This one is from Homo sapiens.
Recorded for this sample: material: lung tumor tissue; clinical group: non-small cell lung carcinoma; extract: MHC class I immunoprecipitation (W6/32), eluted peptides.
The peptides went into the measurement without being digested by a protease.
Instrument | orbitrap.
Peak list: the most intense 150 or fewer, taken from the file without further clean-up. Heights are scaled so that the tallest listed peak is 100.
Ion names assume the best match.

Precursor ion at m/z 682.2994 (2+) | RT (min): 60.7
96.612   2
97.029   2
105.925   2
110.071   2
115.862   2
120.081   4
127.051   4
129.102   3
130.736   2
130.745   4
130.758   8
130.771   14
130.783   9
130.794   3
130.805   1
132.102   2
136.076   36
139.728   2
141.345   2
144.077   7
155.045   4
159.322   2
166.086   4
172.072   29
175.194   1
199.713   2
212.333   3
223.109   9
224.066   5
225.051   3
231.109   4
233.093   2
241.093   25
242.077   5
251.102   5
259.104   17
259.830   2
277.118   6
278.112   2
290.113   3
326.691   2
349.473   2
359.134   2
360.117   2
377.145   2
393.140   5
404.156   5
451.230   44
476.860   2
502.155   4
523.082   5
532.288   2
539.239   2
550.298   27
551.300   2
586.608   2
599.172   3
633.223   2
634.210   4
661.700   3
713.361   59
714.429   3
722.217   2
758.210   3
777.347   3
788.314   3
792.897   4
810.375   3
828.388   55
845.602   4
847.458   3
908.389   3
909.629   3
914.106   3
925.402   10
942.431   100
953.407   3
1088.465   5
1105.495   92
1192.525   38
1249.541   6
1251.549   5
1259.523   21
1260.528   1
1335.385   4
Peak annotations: y1 166.086; y3 451.230; y4 550.298; y5 713.361; y6 828.388; y7 942.431; y8 1105.495; y9 1192.525; y10 1249.541; b2 172.072; b3 259.104; y2-H2O 277.118; y4-H2O 532.288; y6-H2O 810.375; y7-NH3 925.402; y8-NH3 1088.465; b2-NH3 155.045; b3-H2O 241.093; b3-NH3 242.077; b4-H2O 404.156; b6-H2O 633.223; b6-NH3 634.210; a2 144.077; a3 231.109; int SY-CO 223.109; int SY-H2O 233.093; int SY 251.102; int YN 278.112; int YND 393.140; imm(F) 120.081; imm(Y) 136.076; y4 isotope 551.300
Rank 1: NGSYNDYVREF
ID confidence: almost certain, 99%
Formula: C60H82N16O21
Error: +0.1 ppm
Intensity explained: 78%
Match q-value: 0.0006
Protein match: YTH domain-containing protein 1 (YTHDC1, Q96MU7)